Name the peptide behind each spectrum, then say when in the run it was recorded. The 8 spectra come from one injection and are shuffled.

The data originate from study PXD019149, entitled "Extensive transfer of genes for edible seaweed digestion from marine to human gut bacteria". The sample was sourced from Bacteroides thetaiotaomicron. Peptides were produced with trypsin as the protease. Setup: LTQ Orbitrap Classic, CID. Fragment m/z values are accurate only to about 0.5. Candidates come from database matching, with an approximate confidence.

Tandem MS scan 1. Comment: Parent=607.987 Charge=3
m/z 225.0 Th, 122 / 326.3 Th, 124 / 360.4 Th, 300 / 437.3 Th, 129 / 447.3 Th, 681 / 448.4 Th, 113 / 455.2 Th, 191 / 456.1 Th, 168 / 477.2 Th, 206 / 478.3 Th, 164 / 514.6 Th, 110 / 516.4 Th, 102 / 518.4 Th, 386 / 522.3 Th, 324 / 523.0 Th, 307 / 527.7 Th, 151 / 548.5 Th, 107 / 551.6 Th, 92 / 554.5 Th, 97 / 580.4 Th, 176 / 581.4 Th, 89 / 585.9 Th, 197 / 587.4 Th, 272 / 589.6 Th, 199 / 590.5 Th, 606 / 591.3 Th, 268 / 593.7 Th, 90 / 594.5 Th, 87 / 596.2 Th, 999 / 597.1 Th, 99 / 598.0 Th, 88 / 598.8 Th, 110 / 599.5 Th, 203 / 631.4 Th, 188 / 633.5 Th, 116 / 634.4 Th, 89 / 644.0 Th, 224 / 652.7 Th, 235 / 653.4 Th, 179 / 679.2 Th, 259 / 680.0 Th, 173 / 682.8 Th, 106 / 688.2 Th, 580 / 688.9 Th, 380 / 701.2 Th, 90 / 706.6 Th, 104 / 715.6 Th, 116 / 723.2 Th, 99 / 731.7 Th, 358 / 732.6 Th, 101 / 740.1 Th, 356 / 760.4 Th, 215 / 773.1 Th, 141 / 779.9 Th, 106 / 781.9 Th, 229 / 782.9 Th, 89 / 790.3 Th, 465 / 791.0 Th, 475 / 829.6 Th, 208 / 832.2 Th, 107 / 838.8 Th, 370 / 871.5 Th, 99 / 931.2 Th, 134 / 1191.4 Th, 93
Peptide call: EITDDYIVLEIASNVK - 99%
Annotation:
* 326.3 = b3-H2O
* 360.4 = y3
* 437.3 = y8²⁺
* 447.3 = y4
* 448.4 = y4 isotope
* 518.4 = y5
* 523.0 = b9-H2O²⁺
* 587.4 = b10-H2O²⁺
* 596.2 = b10²⁺
* 631.4 = y6
* 644.0 = b11-H2O²⁺
* 682.8 = y12²⁺
* 688.2 = b12²⁺
* 740.1 = y13²⁺
* 760.4 = y7
* 790.3 = y14²⁺
* 829.6 = b15-H2O²⁺
* 838.8 = b15²⁺
tR = 85.7 min

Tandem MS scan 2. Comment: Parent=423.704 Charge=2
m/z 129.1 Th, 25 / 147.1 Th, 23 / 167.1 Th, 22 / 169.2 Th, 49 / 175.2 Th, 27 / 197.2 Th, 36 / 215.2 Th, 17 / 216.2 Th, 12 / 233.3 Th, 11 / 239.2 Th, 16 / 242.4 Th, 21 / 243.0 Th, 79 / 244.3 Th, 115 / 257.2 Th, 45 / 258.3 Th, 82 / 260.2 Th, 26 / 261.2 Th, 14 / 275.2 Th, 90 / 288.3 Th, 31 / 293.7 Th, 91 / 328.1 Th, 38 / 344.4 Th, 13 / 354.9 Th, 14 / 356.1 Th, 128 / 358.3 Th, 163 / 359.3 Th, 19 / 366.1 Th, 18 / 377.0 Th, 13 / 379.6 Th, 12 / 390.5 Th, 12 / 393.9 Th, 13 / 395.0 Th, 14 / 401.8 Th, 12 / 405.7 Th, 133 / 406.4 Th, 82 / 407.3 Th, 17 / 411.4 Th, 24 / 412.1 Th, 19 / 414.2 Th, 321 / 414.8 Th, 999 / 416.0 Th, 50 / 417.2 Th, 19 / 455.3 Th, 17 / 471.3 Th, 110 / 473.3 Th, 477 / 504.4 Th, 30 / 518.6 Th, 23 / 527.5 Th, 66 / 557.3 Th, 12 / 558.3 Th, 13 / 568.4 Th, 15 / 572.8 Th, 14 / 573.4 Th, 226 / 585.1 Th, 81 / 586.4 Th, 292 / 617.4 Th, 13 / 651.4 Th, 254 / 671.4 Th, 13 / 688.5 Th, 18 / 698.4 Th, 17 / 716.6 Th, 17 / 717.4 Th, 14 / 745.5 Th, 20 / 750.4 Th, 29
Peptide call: EMIDNPK - 99%
Annotation:
* 129.1 = y1-H2O
* 147.1 = y1
* 243.0 = b2-H2O
* 244.3 = y2
* 293.7 = y5²⁺
* 356.1 = b3-H2O
* 358.3 = y3
* 359.3 = y3 isotope
* 414.8 = precursor-H2O²⁺
* 471.3 = b4-H2O
* 473.3 = y4
* 585.1 = b5-H2O
* 586.4 = y5
tR = 18.2 min

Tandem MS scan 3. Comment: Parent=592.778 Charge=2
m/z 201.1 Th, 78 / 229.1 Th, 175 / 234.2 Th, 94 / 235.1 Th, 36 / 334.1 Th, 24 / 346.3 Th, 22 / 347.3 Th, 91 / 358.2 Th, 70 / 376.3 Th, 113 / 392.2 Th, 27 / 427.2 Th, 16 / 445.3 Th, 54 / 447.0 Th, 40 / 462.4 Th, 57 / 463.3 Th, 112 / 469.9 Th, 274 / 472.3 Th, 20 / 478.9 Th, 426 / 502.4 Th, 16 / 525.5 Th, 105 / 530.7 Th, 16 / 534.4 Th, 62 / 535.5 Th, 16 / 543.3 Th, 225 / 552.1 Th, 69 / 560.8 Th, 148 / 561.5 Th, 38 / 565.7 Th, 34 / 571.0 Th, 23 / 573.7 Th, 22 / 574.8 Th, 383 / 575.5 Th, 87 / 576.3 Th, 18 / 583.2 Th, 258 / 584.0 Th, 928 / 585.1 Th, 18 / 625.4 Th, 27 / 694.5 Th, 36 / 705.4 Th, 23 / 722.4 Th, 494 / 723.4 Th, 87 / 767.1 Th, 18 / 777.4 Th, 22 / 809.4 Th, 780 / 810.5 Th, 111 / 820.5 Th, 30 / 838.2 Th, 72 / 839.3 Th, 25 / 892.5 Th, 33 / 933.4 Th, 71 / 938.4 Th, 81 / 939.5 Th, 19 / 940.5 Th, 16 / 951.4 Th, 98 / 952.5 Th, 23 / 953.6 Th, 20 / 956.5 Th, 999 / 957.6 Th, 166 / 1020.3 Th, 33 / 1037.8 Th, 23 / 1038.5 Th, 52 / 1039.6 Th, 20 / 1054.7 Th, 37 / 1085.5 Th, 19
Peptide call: VEM(ox)SPYDLSK - 99%
Annotation:
* 201.1 = a2
* 229.1 = b2
* 234.2 = y2
* 347.3 = y3
* 358.2 = b3-H2O
* 376.3 = b3
* 462.4 = y4
* 463.3 = b4
* 469.9 = y8-H2O²⁺
* 478.9 = y8²⁺
* 543.3 = y9²⁺
* 584.0 = precursor-H2O²⁺
* 625.4 = y5
* 722.4 = y6
* 809.4 = y7
* 810.5 = y7 isotope
* 838.2 = b7
* 839.3 = b7 isotope
* 933.4 = b8-H2O
* 938.4 = y8-H2O
* 951.4 = b8
* 952.5 = b8 isotope
* 956.5 = y8
* 957.6 = y8 isotope
* 1038.5 = b9
* 1039.6 = b9 isotope
tR = 33.7 min

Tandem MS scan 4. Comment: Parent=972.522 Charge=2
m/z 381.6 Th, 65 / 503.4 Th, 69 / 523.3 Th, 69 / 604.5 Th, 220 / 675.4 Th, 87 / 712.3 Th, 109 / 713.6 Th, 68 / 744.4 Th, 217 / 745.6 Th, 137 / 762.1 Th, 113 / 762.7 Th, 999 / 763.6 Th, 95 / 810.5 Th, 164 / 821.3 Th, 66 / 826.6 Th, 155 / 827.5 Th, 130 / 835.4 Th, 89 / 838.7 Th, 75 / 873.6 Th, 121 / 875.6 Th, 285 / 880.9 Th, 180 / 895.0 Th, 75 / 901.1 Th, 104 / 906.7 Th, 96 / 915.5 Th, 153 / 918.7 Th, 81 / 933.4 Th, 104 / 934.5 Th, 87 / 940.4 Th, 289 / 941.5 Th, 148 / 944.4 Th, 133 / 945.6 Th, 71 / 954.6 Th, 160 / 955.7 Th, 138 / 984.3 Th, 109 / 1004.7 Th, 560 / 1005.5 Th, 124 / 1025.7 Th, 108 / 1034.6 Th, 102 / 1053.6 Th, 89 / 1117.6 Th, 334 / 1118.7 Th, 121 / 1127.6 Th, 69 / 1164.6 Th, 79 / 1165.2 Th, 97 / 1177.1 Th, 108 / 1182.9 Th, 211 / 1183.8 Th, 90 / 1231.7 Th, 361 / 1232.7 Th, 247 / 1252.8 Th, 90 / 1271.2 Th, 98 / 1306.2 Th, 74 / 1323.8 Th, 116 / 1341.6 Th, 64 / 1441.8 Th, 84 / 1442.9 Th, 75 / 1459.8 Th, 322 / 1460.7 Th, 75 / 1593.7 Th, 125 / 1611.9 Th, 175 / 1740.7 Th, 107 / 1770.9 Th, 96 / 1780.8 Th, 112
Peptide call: LSNAVDLNLELSATGLEGK - 90%
Annotation:
* 503.4 = y5
* 604.5 = y6
* 675.4 = y7
* 713.6 = b7
* 744.4 = y8-H2O
* 745.6 = y8-H2O isotope
* 762.7 = y8
* 763.6 = y8 isotope
* 810.5 = b8-NH3
* 875.6 = y9
* 940.4 = b9
* 941.5 = b9 isotope
* 1004.7 = y10
* 1005.5 = y10 isotope
* 1117.6 = y11
* 1118.7 = y11 isotope
* 1164.6 = b11-H2O
* 1182.9 = b11
* 1183.8 = b11 isotope
* 1231.7 = y12
* 1232.7 = y12 isotope
* 1252.8 = b12-NH3
* 1323.8 = b13-NH3
* 1441.8 = b14
* 1459.8 = y14
* 1460.7 = y14 isotope
* 1611.9 = b16
* 1780.8 = b18-NH3
tR = 89.5 min

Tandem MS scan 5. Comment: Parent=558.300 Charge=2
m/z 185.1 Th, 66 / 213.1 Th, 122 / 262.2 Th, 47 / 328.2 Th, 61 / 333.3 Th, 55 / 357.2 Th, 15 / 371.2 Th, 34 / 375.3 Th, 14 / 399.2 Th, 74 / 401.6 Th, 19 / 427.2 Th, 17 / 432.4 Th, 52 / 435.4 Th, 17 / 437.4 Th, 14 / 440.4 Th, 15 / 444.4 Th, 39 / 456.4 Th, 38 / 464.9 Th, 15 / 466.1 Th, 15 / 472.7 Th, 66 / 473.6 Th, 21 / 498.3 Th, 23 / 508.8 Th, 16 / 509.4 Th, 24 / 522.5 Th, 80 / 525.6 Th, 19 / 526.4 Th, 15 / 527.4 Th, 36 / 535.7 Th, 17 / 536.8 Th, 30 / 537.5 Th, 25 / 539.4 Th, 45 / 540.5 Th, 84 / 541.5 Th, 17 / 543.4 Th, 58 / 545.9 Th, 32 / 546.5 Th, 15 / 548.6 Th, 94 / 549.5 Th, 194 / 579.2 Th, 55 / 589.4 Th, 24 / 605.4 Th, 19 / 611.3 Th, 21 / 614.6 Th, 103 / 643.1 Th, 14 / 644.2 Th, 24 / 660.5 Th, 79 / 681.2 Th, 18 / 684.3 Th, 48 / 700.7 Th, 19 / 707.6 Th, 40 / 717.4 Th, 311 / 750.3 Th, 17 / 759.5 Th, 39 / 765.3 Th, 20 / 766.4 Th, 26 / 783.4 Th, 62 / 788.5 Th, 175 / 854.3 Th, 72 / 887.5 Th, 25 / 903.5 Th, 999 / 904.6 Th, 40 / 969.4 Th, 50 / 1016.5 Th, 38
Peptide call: VLDAGVEVADK - 99%
Annotation:
* 185.1 = a2
* 213.1 = b2
* 262.2 = y2
* 328.2 = b3
* 333.3 = y3
* 371.2 = a4
* 399.2 = b4
* 432.4 = y4
* 456.4 = b5
* 527.4 = a6
* 537.5 = b6-H2O
* 543.4 = y5-H2O
* 549.5 = precursor-H2O²⁺
* 660.5 = y6
* 684.3 = b7
* 717.4 = y7
* 765.3 = b8-H2O
* 783.4 = b8
* 788.5 = y8
* 854.3 = b9
* 903.5 = y9
* 904.6 = y9 isotope
* 969.4 = b10
* 1016.5 = y10
tR = 37.8 min

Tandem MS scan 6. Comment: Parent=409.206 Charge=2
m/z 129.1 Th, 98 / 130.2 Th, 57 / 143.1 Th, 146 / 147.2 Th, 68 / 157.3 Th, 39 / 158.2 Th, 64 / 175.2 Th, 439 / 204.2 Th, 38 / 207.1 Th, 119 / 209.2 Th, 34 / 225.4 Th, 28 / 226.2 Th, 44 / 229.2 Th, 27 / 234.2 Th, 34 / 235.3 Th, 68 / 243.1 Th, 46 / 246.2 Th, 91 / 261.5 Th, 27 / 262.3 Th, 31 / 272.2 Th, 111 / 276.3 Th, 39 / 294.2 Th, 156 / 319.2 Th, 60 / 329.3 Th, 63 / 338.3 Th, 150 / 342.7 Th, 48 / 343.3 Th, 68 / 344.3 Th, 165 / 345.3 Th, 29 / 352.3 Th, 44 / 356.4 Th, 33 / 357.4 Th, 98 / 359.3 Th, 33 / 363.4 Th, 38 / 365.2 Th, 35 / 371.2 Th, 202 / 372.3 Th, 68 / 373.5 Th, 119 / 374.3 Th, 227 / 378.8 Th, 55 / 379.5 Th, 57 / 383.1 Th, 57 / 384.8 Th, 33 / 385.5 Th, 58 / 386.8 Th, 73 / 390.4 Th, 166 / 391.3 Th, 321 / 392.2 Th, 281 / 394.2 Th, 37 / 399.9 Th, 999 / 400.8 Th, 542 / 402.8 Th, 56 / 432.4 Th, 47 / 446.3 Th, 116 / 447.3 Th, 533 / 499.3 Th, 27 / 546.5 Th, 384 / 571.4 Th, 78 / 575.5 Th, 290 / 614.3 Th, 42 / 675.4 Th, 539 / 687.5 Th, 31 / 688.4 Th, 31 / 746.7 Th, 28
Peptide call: AAEVGADGK - 99%
Annotation:
* 129.1 = y1-H2O
* 143.1 = b2
* 147.2 = y1
* 204.2 = y2
* 272.2 = b3
* 319.2 = y3
* 338.3 = y7²⁺
* 371.2 = b4
* 390.4 = y4
* 399.9 = precursor-H2O²⁺
* 447.3 = y5
* 499.3 = b6
* 546.5 = y6
* 614.3 = b7
* 675.4 = y7
tR = 6.7 min

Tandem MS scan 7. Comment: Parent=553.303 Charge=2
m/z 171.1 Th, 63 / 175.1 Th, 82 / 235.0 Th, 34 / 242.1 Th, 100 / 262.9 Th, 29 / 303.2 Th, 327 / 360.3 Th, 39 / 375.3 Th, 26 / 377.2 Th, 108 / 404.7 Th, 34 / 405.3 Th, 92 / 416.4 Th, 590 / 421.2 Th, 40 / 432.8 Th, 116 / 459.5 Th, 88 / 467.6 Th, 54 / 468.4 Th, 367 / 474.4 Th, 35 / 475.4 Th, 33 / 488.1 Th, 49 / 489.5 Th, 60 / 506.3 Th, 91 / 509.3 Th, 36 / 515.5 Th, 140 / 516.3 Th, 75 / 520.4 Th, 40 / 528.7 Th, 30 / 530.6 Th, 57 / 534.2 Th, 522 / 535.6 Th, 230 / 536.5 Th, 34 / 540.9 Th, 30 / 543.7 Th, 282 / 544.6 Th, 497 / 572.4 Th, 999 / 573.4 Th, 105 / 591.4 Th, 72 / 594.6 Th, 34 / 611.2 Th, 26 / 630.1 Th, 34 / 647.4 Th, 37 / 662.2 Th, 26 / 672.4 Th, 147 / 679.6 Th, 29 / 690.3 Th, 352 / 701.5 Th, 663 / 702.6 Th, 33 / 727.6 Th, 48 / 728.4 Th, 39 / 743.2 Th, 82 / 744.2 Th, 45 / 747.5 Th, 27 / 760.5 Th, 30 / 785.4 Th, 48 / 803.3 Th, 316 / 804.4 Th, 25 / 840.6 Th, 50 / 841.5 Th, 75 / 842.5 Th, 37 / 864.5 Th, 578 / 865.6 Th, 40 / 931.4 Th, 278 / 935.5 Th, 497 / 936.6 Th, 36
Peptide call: GIAYEGVLQR - 99%
Annotation:
* 171.1 = b2
* 175.1 = y1
* 242.1 = b3
* 303.2 = y2
* 377.2 = a4
* 405.3 = b4
* 416.4 = y3
* 432.8 = y7²⁺
* 459.5 = y8-H2O²⁺
* 468.4 = y8²⁺
* 506.3 = a5
* 515.5 = y4
* 534.2 = b5
* 544.6 = precursor-H2O²⁺
* 572.4 = y5
* 573.4 = y5 isotope
* 591.4 = b6
* 672.4 = b7-H2O
* 690.3 = b7
* 701.5 = y6
* 702.6 = y6 isotope
* 785.4 = b8-H2O
* 803.3 = b8
* 804.4 = b8 isotope
* 864.5 = y7
* 865.6 = y7 isotope
* 931.4 = b9
* 935.5 = y8
* 936.6 = y8 isotope
tR = 44.7 min

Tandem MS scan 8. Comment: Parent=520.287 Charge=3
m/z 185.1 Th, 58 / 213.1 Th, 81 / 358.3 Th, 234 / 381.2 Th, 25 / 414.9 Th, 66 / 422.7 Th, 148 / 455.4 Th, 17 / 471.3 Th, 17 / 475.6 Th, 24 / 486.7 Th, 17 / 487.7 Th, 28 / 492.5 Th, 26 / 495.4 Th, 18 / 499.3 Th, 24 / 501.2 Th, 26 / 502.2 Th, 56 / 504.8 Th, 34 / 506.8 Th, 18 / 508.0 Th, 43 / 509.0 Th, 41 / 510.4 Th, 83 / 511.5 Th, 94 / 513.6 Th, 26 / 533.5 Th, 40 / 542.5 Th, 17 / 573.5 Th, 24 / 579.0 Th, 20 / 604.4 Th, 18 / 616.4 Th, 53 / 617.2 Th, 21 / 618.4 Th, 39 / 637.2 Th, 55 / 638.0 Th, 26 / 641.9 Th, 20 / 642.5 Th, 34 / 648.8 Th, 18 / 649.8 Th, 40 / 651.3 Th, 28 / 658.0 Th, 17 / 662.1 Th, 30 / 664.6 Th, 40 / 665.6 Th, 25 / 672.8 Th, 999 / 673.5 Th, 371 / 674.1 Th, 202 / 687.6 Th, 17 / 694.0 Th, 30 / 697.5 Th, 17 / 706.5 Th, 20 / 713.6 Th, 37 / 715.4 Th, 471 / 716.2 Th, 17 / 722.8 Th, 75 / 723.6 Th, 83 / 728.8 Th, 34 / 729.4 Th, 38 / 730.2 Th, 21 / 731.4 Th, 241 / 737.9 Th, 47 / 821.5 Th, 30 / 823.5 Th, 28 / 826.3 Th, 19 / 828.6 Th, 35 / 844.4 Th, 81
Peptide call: FQQTILLPENVEK - 99%
Annotation:
* 358.3 = y6²⁺ or y3-NH3
* 414.9 = y7²⁺
* 422.7 = b7²⁺
* 715.4 = y6
* 716.2 = y6 isotope
* 731.4 = b6
* 828.6 = y7
* 844.4 = b7
tR = 55.4 min